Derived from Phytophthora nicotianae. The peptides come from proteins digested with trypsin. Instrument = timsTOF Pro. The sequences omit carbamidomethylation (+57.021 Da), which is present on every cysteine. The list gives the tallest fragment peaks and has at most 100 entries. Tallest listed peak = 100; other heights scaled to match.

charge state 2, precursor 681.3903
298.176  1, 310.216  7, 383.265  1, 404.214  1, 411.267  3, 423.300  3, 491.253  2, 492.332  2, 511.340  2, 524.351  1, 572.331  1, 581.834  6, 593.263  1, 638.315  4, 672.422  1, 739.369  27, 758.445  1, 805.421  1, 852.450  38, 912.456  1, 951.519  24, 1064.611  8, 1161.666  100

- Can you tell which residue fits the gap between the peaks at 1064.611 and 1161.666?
  Here the gap is 97.055, a match for proline (P) with its residue mass of 97.053.

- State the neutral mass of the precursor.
  1360.766 Da, found by subtracting 1.00728 from the m/z and multiplying the difference by 2.

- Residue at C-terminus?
  Lysine, i.e. K.

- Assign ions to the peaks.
  y(3) +QEK 404.214, y(4) +S 491.253, y(5) +F 638.315, y(6) +T 739.369, y(7) +I 852.450, y(8) +V 951.519, y(9) +L 1064.611, y(10) +P 1161.666, b(3) +SLP 298.176, b(4) +L 411.267, y(10)-H2O²⁺ 572.331, a(4) 383.265, int. PLV 310.216, int. LPLV 423.300, int. PLVIT 524.351

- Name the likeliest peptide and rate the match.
  #1 SLPLVITFSQEK: 0.99

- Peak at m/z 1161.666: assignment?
  At m/z 1161.666: y(10), corresponding to the last 10 residues (PLVITFSQEK), charge 1+.

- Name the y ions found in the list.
  y3, y4, y5, y6, y7, y8, y9 and y10.

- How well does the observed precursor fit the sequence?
  The error is +4.3 ppm, given a calculated m/z of 681.3874.